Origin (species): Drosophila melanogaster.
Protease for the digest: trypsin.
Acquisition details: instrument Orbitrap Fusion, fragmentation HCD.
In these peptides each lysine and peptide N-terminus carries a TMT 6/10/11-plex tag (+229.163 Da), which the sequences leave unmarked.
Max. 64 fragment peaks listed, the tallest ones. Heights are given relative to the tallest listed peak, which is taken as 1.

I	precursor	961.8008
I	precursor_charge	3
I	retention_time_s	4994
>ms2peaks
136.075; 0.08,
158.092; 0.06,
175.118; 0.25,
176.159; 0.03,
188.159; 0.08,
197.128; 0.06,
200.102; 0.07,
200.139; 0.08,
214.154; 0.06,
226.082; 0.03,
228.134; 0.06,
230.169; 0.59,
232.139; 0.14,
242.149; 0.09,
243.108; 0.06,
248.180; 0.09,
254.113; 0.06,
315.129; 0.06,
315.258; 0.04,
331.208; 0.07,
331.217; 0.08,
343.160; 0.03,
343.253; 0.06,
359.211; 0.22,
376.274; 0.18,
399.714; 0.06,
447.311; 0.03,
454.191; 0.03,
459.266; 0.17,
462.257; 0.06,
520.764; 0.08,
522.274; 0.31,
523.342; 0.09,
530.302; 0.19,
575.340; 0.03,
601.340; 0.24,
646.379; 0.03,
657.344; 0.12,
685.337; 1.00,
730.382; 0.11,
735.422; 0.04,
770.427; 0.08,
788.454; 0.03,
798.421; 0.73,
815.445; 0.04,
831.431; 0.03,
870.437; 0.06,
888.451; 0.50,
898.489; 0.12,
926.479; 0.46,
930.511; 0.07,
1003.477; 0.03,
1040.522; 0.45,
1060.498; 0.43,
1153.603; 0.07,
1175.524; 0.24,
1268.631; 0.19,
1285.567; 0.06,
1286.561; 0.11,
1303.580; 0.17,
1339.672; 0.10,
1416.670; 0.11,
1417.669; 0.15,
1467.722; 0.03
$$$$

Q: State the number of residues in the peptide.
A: It has 25 residues.

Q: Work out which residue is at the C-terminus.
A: Arginine, symbol R.

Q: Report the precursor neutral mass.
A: It comes to 2882.381 Da, via (m/z − 1.00728) × 3.

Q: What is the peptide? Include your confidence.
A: EYYIQNIDAQLQDGDGTEAAGAVGR (firm)

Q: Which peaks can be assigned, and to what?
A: 685.337 [b3], 798.421 [b4], 230.169 [tag ion], 888.451 [y10], 926.479 [b5], 1040.522 [b6], 1060.498 [y12], 522.274 [b2], 175.118 [y1], 1175.524 [y13], 601.340 [y7], 359.211 [b1], 1268.631 [b8], 530.302 [y6], 1303.580 [y14], 459.266 [y5], 1417.669 [y15 isotope], 232.139 [y2], 657.344 [a3], 898.489 [a5], 1416.670 [y15], 1286.561 [y14-NH3], 730.382 [y8], 1339.672 [b9], 242.149 [int. IQ], 136.075 [imm(Y)], 200.139 [int. NI-CO], 331.217 [a1], 770.427 [a4], 331.208 [y3], 1153.603 [b7], 200.102 [int. AQ], 228.134 [int. NI], 315.129 [int. DAQ], 1285.567 [y14-H2O], 158.092 [y1-NH3], 214.154 [int. IQ-CO], 243.108 [int. QN], 870.437 [y10-H2O], 1467.722 [b10], 1003.477 [y11], 831.431 [y9], 343.160 [int. NID]

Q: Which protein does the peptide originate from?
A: Pre-mRNA-splicing factor RBM22 (Dmel\CG14641, Q95RB1), residues 115 to 139.

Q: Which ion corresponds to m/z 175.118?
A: m/z 175.118 is assigned as y1, that is, the last residue (R), charge 1+.

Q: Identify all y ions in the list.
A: y1, y2, y3, y5, y6, y7, y8, y9, y10, y11, y12, y13, y14 and y15.

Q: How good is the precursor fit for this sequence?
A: The calculated value is m/z 961.8035, and the resulting error is -2.8 ppm.